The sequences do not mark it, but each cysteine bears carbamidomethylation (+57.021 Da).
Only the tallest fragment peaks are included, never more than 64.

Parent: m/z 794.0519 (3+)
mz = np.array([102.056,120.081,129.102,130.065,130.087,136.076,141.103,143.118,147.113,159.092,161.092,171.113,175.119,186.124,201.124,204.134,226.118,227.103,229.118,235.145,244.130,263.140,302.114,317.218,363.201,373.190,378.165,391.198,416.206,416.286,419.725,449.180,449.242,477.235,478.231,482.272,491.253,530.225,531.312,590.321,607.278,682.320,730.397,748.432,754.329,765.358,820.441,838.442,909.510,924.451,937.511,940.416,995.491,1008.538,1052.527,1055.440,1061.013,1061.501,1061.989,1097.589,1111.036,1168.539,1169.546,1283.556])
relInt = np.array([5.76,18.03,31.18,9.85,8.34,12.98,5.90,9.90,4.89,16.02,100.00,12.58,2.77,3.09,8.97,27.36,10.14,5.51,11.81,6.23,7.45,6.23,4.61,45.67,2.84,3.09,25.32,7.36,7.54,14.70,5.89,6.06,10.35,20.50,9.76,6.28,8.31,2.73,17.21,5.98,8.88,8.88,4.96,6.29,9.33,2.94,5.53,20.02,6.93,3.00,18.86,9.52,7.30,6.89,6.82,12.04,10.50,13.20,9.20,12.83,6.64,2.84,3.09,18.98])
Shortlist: {"DKFSEFWDLDPEVRPTSAVAA": "99%"}
Chemical formula: C108H158N26O35
Matched intensity: 40%
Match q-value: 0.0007
Fragment matches:
- E immonium, 102.06
- F immonium, 120.08
- W immonium, 159.09
- y2, 161.09
- b2-H2O, 226.12
- b2-NH3, 227.10
- b2, 244.13
- a3, 363.20
- b3-H2O, 373.19
- b3, 391.20
- int(FWD), 449.18
- b4, 478.23
- int(PEVR), 482.27
- int(WDLD), 530.23
- b5, 607.28
- b6, 754.33
- b7, 940.42
- y18²⁺, 995.49
- b8, 1055.44
- b18²⁺, 1061.01
- y11, 1097.59
- b9, 1168.54
- b9 iso1, 1169.55
- b10, 1283.56

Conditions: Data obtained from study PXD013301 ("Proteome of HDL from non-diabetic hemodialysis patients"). The biological source of the sample is Homo sapiens. Sample details: material: HDL from plasma; clinical group: hemodialysis, non-diabetic. Peptides were generated by digestion with trypsin. MS/MS acquired on Q Exactive.